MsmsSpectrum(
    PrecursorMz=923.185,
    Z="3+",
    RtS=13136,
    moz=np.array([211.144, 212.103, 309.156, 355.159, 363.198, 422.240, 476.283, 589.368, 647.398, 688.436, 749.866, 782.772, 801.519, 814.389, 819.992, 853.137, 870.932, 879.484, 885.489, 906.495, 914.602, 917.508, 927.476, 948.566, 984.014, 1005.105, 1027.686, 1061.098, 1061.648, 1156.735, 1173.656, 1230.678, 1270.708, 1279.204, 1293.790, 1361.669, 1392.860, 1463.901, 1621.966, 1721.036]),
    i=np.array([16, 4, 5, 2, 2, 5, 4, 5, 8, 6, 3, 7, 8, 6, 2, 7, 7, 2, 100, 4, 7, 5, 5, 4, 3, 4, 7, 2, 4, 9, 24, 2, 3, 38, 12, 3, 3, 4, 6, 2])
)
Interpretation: IPPNPQEAEAVSAAVHELLLVLLTSR 0.99
Matched intensity: 88%
Bond coverage: 18 of 25
Source protein: Nucleolar pre-ribosomal-associated protein 1 (Dmel\CG12499, Q9VD07)
Precursor neutral mass: 2766.533 Da
Interpreted peaks: {"211.14": "b2", "212.10": "PN internal", "309.16": "PPN internal", "355.16": "PQE internal", "363.20": "y3", "422.24": "b4", "476.28": "y4", "589.37": "y5", "647.40": "y11^2", "688.44": "y6", "801.52": "y7", "853.14": "y24^3", "870.93": "b17^2", "885.49": "y25^3", "914.60": "y8", "917.51": "precursor-NH3^3", "927.48": "b18^2", "984.01": "b19^2", "1027.69": "y9", "1061.10": "y20^2", "1156.74": "y10", "1173.66": "y22^2", "1230.68": "y23^2", "1279.20": "y24^2", "1293.79": "y11", "1392.86": "y12", "1463.90": "y13", "1621.97": "y15", "1721.04": "y16"}

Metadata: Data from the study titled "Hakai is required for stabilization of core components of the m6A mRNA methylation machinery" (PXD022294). The sample was obtained from Drosophila melanogaster. Experimental condition: strain: S2R+; material: cells; genotype: control knockdown (lacZ dsRNA). Proteins were proteolysed with trypsin. Fragmentation by HCD; spectra measured on Q Exactive Plus.